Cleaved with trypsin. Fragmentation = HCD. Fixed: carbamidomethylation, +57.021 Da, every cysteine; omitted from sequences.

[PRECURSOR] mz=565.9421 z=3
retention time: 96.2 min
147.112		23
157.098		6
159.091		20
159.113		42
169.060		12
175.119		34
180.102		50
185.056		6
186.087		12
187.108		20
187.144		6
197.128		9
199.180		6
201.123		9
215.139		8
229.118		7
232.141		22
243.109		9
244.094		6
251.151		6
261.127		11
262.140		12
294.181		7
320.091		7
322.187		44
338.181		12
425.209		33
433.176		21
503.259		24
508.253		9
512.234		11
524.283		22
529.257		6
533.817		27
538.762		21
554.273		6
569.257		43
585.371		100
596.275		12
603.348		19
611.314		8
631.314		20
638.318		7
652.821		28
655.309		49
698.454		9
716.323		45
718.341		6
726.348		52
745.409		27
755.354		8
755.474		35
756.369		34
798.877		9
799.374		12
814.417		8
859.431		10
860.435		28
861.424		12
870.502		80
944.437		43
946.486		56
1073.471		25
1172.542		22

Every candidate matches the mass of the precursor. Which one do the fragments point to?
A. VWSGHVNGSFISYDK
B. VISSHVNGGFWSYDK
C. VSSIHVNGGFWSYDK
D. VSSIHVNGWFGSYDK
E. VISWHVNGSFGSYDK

Choice D, VSSIHVNGWFGSYDK. Totals of matched b and y ions: 6 for A, 9 for B, 11 for C, 13 for D and 8 for E.

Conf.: almost certain, 99%
Marked peaks: 655.309 (y11²⁺); 716.323 (y6); 569.257 (y5); 159.113 (a2); 425.209 (y3); 1073.471 (y9); 147.112 (y1); 1172.542 (y10); 524.283 (b5); 159.091 (imm(W)); 187.108 (b2); 338.181 (internal-SIH); 799.374 (y14²⁺+i); 262.140 (y2); 512.234 (y4); 798.877 (y14²⁺); 755.354 (y13²⁺)
Likely interfering peptide: IM(+15.99)DGLPVTIR (2+, m/z 565.82): 175.119 (y1); 261.127 (b2); 433.176 (b4); 585.371 (y5); 698.454 (y6); 755.474 (y7); 870.502 (y8)